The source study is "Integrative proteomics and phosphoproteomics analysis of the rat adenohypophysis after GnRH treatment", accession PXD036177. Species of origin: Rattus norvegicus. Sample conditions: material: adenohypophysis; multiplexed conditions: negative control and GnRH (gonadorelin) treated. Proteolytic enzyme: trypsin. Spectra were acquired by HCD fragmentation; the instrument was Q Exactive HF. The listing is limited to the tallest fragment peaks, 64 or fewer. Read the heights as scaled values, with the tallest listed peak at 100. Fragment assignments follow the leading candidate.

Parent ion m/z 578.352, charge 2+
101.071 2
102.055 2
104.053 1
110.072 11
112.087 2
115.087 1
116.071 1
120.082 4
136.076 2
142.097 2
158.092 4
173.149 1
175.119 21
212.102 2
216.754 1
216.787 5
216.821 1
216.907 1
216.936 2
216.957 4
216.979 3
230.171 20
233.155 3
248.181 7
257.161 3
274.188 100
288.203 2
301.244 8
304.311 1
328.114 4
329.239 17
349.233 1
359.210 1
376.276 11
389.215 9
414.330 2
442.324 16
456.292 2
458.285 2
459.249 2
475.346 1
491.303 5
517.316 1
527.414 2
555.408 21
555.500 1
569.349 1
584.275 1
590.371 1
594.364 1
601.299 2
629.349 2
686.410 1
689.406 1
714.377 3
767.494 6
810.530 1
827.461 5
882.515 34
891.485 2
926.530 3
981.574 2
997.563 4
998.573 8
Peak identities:
274.188,y2+
882.515,b6+
175.119,y1+
555.408,b3+
230.171,tag ion
329.239,b1+
442.324,b2+
389.215,y3+
301.244,a1+
767.494,b5+
827.461,y7+
328.114,internal-PDD
158.092,y1-NH3+
257.161,y2-NH3+
714.377,y6+
601.299,y5+
112.087,immonium R-NH3
414.330,a2+
527.414,a3+
569.349,precursor-H2O++
Best candidate: [+229.1629]-VILPDDVR, 0.99
PTMs: a TMT 6/10/11-plex tag on the N-terminus
Elemental formula: C49[13C]4H91N12[15N]O15
Intensity explained: 71%
Backbone bonds with an ion: 6 of 7
Taxon: Rattus norvegicus
Neutral mass: 1154.689 Da